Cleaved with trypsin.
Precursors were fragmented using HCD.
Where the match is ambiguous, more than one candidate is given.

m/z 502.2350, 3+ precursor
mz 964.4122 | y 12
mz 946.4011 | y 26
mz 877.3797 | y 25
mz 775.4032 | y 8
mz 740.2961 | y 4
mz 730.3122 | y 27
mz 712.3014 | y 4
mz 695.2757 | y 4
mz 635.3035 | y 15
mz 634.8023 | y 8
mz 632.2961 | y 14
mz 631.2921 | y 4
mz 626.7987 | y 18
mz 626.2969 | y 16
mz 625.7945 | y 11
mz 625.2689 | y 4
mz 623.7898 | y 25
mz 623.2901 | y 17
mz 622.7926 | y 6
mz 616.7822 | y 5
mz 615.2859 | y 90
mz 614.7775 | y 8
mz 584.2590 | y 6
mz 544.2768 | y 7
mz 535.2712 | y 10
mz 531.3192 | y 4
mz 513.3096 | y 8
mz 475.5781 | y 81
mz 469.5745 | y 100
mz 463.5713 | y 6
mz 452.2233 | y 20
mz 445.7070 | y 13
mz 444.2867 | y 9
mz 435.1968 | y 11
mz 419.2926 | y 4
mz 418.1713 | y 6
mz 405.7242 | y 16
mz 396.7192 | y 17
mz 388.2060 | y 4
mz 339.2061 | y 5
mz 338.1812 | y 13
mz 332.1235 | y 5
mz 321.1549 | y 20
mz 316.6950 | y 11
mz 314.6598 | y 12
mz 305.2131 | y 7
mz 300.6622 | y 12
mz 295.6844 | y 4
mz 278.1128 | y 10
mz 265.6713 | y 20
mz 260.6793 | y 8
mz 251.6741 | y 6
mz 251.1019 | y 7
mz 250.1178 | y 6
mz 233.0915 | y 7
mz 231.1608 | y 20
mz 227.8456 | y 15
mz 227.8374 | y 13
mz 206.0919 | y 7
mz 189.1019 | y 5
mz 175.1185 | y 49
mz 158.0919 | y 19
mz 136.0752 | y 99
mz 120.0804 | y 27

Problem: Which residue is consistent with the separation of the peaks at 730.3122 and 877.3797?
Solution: The residue mass of phenylalanine (F) is 147.0684, which matches the gap of 147.0675.

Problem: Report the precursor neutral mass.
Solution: It comes to 1503.683 Da, via (m/z − 1.00728) × 3.

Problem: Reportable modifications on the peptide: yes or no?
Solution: Yes, the peptide is modified: a TMTpro tag on the N-terminus and phosphorylation on S2.

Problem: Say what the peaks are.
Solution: 120.08 [Imm-F]; 136.08 [Imm-Y]; 158.09 [y1-NH3]; 175.12 [y1]; 231.16 [b1²⁺]; 250.12 [internal YN-CO]; 265.67 [b2-H3PO4²⁺]; 278.11 [internal YN]; 305.21 [intact tag]; 314.66 [b2²⁺]; 321.15 [y2-NH3]; 338.18 [y2]; 339.21 [b3-H3PO4²⁺]; 396.72 [b4-H3PO4²⁺]; 435.20 [y3-NH3]; 445.71 [b4²⁺]; 452.22 [y3]; 469.57 [p-H3PO4³⁺]; 535.27 [b6-H3PO4²⁺]; 584.26 [b6²⁺]; 615.29 [y4]; 712.30 [y5-H2O]; 730.31 [y5]; 877.38 [y6]; 946.40 [y7-H3PO4]

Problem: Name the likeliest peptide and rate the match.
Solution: (tmtpro)-RS(ph)FDYNYR
Confidence: confident
Runners-up: none

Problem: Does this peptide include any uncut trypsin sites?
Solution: The enzyme failed to cut after R1, giving a count of 1.

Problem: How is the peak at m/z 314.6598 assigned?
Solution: The m/z 314.6598 peak is b2²⁺, meaning the first 2 residues (RS), charge 2+.